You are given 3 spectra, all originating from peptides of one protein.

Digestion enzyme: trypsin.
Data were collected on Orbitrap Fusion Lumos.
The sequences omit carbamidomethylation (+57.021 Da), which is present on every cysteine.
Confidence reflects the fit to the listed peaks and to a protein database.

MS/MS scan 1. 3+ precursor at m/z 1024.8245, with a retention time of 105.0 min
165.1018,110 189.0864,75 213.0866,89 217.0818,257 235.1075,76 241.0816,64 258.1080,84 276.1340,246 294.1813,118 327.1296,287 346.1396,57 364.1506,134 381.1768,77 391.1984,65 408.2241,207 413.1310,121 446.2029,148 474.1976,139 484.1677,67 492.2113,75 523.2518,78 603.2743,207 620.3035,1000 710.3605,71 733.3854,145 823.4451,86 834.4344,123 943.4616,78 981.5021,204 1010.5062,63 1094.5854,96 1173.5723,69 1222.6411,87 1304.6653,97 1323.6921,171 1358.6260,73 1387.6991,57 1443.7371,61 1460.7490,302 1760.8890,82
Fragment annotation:
- 294.1813: y2
- 408.2241: y3
- 523.2518: y4
- 620.3035: y5
- 733.3854: y6
- 834.4344: y7
- 981.5021: y8
- 1094.5854: y9
- 1222.6411: y10
- 1323.6921: y11
- 1460.7490: y12
- 1760.8890: y15
- 217.0818: b2
- 364.1506: b3
- 492.2113: b4
- 391.1984: y3-NH3
- 603.2743: y5-NH3
- 1443.7371: y12-NH3
- 1010.5062: y17-NH3^2
- 346.1396: b3-H2O
- 474.1976: b4-H2O
- 189.0864: a2
- 213.0866: internal-PD
- 258.1080: internal-QE
- 276.1340: internal-FQ
- 327.1296: internal-PDN
Matches: {"TDFQEGDAATLYNSVHTQIFTLPDNFK": 0.99}

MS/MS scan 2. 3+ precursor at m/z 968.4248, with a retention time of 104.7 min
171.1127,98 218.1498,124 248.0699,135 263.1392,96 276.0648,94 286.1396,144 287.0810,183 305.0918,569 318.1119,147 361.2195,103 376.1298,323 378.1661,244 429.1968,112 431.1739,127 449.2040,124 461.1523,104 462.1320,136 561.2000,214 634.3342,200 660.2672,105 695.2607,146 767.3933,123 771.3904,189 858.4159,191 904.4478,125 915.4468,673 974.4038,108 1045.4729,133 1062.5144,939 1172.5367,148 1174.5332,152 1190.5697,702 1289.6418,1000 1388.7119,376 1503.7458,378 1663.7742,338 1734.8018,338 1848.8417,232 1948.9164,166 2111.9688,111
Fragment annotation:
- 361.2195: y3
- 634.3342: y5
- 771.3904: y6
- 858.4159: y7
- 915.4468: y8
- 1062.5144: y9
- 1190.5697: y10
- 1289.6418: y11
- 1388.7119: y12
- 1503.7458: y13
- 1663.7742: y14
- 1734.8018: y15
- 1948.9164: y17
- 2111.9688: y18
- 248.0699: b2
- 305.0918: b3
- 376.1298: b4
- 287.0810: b3-H2O
- 263.1392: internal-VY
- 276.0648: internal-CD
- 286.1396: internal-ADV
- 318.1119: internal-MAD
- 378.1661: internal-DVY
- 449.2040: internal-ADVY
- 462.1320: internal-DACD
Matches: {"CSGAMADVYVDACDVVQFGSHCLSVR": 0.99}

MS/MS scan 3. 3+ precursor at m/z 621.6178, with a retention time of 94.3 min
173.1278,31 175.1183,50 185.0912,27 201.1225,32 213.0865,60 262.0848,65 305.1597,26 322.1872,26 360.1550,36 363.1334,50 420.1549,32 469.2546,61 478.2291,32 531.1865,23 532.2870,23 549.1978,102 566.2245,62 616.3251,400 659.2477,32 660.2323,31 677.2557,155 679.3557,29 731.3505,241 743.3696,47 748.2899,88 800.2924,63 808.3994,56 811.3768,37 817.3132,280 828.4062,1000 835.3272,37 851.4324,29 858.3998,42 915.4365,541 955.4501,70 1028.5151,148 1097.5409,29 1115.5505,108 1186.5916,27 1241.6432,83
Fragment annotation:
- 175.1183: y1
- 322.1872: y2
- 469.2546: y3
- 616.3251: y4
- 731.3505: y5
- 828.4062: y6
- 915.4365: y7
- 1028.5151: y8
- 1115.5505: y9
- 1186.5916: y10
- 858.3998: y15^2
- 262.0848: b2
- 363.1334: b3
- 420.1549: b4
- 549.1978: b5
- 677.2557: b6
- 748.2899: b7
- 835.3272: b8
- 305.1597: y2-NH3
- 811.3768: y6-NH3
- 1097.5409: y9-H2O
- 531.1865: b5-H2O
- 659.2477: b6-H2O
- 660.2323: b6-NH3
- 817.3132: b8-H2O
- 173.1278: internal-SL-CO
- 185.0912: internal-SP
- 201.1225: internal-SL
- 213.0865: internal-PD
- 360.1550: internal-PDF
Matches: {"M(ox)NTGEQASLSPDFFFR": 0.99}
Probable second peptide in the scan: RLDFFETPDYEYLR/3 at m/z 621.97, with b4 532.2870, b5 679.3557, y5 743.3696, b6 808.3994, y7 955.4501

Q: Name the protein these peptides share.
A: Persulfide dioxygenase ETHE1, mitochondrial (g.29162, A0A1B6FJV1, Cuerna arida).

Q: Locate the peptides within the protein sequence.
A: MNTGEQASLSPDFFFR (51-66), CSGAMADVYVDACDVVQFGSHCLSVR (145-170), TDFQEGDAATLYNSVHTQIFTLPDNFK (204-230).

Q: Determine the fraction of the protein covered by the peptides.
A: A total of 69 of 292 residues (24%).